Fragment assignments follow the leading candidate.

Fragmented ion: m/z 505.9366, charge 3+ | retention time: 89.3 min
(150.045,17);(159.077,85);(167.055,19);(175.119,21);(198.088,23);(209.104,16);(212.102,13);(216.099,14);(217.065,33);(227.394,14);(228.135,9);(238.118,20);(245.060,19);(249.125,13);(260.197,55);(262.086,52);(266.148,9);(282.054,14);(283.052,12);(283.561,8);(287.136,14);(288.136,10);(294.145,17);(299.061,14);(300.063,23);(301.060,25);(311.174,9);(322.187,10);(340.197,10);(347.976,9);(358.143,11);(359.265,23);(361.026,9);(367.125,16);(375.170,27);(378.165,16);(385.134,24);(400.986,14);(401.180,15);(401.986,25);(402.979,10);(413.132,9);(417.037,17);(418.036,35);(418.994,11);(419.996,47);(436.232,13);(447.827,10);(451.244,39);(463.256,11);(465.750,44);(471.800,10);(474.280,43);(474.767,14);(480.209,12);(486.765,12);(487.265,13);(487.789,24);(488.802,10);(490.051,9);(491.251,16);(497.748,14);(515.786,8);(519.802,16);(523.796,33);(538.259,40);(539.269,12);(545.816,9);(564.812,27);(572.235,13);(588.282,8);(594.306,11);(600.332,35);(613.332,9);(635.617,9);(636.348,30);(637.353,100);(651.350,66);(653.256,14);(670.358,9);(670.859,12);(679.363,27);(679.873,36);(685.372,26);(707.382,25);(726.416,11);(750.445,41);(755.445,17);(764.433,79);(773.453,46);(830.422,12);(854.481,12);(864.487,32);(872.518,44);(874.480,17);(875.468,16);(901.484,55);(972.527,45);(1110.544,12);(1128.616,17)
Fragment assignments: 175.119 -> y1; 538.259 -> y4; 651.350 -> y5; 764.433 -> y6; 901.484 -> y7; 451.244 -> y7++; 972.527 -> y8; 486.765 -> y8++; 1128.616 -> y10; 564.812 -> y10++; 600.332 -> y11++; 679.363 -> y13++; 159.077 -> b2; 216.099 -> b3; 287.136 -> y2-NH3; 670.358 -> y13-H2O++; 670.859 -> y13-NH3++; 198.088 -> b3-H2O; 228.135 -> AGV internal; 322.187 -> AHL internal; 487.265 -> y8++ isotope
Best match: SAGTAGVAHLISFER, probability 0.99
PTMs: none | Elemental formula: C66H106N20O21 | Monoisotopic mass: 1514.7841 Da | Precursor error: +2.5 ppm | Protein match: Methyltransferase domain-containing protein (SPD_1408, A0A0H2ZRM9) | Protein positions: 78-92
Probably mixed in: M[+15.9949]NLYDVIK, 2+, precursor 506.26. Ions: 260.197 -> y2; 262.086 -> b2; 359.265 -> y3; 375.170 -> b3; 637.353 -> y5; 653.256 -> b5; 750.445 -> y6; 864.487 -> y7

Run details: Sample source (organism): Streptococcus pneumoniae D39. The study examines how the conserved streptococcal S protein (Ess) coordinates cell wall repair and modification in Streptococcus pneumoniae. Proteins interacting with the S protein were identified by GFP-Trap pull-down of a GFP-Ess fusion strain compared with a strain expressing GFP alone as a negative control, followed by LC-MS/MS. Experimental condition: strain: D39; material: cell lysate; medium: C+Y medium; time: exponential phase (OD600 0.2); extract: GFP-Trap pull-down. Protease for the digest: trypsin. Instrument of acquisition: Orbitrap Exploris 480.